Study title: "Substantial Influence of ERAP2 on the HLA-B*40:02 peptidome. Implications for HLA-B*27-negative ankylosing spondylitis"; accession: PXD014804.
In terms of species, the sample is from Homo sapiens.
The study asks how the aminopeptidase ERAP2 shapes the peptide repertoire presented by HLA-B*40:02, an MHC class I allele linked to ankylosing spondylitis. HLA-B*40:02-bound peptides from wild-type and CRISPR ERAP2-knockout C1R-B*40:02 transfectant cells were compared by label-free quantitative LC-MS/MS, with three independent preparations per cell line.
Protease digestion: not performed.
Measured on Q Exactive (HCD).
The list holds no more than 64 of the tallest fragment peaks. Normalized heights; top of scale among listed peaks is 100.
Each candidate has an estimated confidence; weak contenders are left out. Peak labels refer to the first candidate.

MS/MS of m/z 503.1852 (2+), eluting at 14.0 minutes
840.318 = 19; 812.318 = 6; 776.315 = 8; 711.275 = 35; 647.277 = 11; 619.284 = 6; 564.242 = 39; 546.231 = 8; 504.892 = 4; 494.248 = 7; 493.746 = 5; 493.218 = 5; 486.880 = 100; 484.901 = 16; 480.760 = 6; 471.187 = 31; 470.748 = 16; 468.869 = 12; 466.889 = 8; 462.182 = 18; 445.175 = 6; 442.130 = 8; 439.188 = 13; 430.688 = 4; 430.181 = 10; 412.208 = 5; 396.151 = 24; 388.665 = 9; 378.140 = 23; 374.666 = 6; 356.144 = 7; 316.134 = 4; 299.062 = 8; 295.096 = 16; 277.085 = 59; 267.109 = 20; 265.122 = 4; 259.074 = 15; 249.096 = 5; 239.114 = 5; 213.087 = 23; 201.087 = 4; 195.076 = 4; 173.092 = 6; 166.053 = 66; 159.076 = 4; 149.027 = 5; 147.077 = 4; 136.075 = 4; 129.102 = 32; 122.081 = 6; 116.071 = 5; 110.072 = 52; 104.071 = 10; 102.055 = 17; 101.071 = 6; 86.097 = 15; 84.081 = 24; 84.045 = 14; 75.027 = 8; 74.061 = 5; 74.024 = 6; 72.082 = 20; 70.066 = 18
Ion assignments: none made
Candidates: no peptide assigned
Observed mass: 1004.356 Da